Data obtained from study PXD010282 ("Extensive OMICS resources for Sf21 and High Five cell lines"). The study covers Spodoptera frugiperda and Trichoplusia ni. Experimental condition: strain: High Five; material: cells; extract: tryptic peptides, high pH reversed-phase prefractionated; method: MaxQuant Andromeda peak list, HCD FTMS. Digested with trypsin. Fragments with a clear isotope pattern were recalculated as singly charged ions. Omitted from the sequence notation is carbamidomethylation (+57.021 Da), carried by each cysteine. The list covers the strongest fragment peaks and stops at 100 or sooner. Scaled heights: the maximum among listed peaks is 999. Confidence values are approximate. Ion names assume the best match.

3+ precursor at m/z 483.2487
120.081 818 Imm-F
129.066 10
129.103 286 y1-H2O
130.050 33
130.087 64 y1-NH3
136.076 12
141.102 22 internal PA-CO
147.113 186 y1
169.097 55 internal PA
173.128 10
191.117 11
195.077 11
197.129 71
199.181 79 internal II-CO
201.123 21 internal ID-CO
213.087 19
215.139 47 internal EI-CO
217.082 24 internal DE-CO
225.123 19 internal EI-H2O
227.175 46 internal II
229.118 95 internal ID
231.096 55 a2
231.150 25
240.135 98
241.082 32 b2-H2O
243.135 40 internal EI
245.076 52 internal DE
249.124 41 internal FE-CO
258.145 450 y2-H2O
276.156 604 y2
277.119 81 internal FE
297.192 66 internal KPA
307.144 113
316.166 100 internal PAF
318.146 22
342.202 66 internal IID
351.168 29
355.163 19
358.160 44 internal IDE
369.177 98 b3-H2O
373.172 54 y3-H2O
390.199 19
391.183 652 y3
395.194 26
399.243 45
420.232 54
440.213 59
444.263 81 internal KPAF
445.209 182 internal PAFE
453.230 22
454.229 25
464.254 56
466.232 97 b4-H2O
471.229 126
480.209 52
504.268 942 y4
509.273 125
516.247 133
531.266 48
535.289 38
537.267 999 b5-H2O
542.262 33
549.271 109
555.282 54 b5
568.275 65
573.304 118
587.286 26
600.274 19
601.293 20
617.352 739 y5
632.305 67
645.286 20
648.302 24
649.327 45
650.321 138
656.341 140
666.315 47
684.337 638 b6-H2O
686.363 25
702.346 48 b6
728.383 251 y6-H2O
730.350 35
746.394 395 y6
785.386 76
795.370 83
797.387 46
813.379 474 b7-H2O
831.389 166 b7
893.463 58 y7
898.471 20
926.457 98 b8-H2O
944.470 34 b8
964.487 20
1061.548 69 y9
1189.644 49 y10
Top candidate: EEKPAFEIIDEK
Confidence: 0.99
PTMs: none; Monoisotopic mass: 1446.7242 Da; Precursor mass error: +0.0 ppm; Intensity explained: 79%; Bond coverage: 9 of 11; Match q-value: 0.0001; Measured neutral mass: 1446.724 Da; Order not fixed by the main ion series: P4-A5